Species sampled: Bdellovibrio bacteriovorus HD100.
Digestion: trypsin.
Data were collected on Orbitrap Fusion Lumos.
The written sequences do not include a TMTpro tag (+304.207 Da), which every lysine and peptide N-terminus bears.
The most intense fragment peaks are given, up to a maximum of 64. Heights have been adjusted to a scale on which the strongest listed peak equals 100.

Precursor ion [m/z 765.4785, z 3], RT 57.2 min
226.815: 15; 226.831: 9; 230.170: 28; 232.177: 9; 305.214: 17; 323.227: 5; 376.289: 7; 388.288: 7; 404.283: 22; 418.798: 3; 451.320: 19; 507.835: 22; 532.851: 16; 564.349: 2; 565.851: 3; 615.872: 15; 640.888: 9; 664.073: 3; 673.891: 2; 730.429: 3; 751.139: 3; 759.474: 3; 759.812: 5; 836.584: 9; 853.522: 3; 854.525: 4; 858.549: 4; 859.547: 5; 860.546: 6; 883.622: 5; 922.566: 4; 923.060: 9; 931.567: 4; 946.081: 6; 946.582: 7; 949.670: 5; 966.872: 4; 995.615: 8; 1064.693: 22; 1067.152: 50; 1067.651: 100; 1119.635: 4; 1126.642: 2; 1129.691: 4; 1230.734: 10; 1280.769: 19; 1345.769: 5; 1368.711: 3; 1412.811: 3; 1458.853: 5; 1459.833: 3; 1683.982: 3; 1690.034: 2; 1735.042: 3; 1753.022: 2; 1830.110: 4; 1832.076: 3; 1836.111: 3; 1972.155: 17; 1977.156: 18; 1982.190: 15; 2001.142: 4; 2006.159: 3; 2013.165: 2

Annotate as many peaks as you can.
y1 +K at 451.320 | y2 +K at 883.622 | y3(2+) +M at 507.835 | y4 +D at 1129.691 | y5 +T at 1230.734 | y5(2+) at 615.872 | y6 +D at 1345.769 | y7 +L at 1458.853 | y8(2+) +K at 946.081 | b1 +V at 404.283 | b2 +K at 836.584 | b2(2+) at 418.798 | b3 +L at 949.670 | b4 +D at 1064.693 | b4(2+) at 532.851 | b6 +TD at 1280.769 | b6(2+) at 640.888 | b8(2+) +MK at 922.566 | a1 at 376.289 | prec-H2O(3+) at 759.474 | prec-NH3(3+) at 759.812 | cleaved tag at 305.214 | b8(2+) isotope at 923.060 | y8(2+) isotope at 946.582

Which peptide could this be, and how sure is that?
  VKLDTDMKK (confidence 99%)